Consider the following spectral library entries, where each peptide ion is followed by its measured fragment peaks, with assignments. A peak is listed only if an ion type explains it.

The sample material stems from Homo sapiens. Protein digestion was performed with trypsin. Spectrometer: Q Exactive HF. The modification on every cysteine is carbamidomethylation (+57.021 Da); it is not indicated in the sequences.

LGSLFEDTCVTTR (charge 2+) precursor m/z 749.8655
120.080: 17 [F immonium], 171.112: 26 [b2], 175.120: 18 [y1], 240.135: 56 [b3-H2O], 258.145: 38 [b3], 737.356: 33 [y6]
852.384: 62 [y7], 981.432: 66 [y8], 1128.486: 100 [y9]
Match confidence: 99%

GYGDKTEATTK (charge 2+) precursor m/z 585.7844
129.103: 86 [y1-H2O], 130.086: 19 [y1-NH3], 136.076: 44 [Y immonium], 147.113: 35 [y1], 193.097: 100 [a2], 221.092: 21 [b2]
230.150: 7 [y2-H2O], 248.161: 16 [y2], 349.206: 7 [y3], 420.241: 8 [y4], 466.735: 7 [y9-H2O 2+], 475.741: 23 [y9 2+]
549.285: 7 [y5], 557.276: 6 [y10 2+], 577.277: 6 [precursor-NH3 2+], 650.335: 25 [y6], 778.429: 10 [y7], 950.471: 18 [y9]
Match confidence: 99%

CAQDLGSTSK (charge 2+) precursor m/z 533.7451
101.071: 24 [Q immonium], 129.103: 30 [y1-H2O], 130.086: 5 [y1-NH3], 133.043: 67 [a1], 147.113: 26 [y1], 204.080: 100 [a2]
216.133: 5 [y2-H2O], 232.075: 49 [b2], 234.145: 23 [y2], 244.093: 4 [int. QD], 335.190: 14 [y3], 360.132: 14 [b3]
409.207: 11 [y8-H2O 2+], 422.223: 8 [y4], 475.160: 5 [b4], 479.250: 37 [y5], 524.742: 6 [precursor-H2O 2+], 592.327: 31 [y6]
707.353: 41 [y7], 817.399: 8 [y8-H2O], 818.395: 34 [y8-NH3], 835.426: 25 [y8], 906.448: 12 [y9]
Match confidence: 99%

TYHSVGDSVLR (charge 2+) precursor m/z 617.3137
110.071: 94 [H immonium], 225.097: 15 [int. HS], 237.123: 16 [a2], 402.175: 18 [b3], 474.304: 18 [y4], 476.255: 57 [y9-H2O 2+]
485.258: 66 [y9 2+], 646.352: 22 [y6], 745.418: 45 [y7], 832.454: 100 [y8], 969.518: 15 [y9]
Match confidence: 99%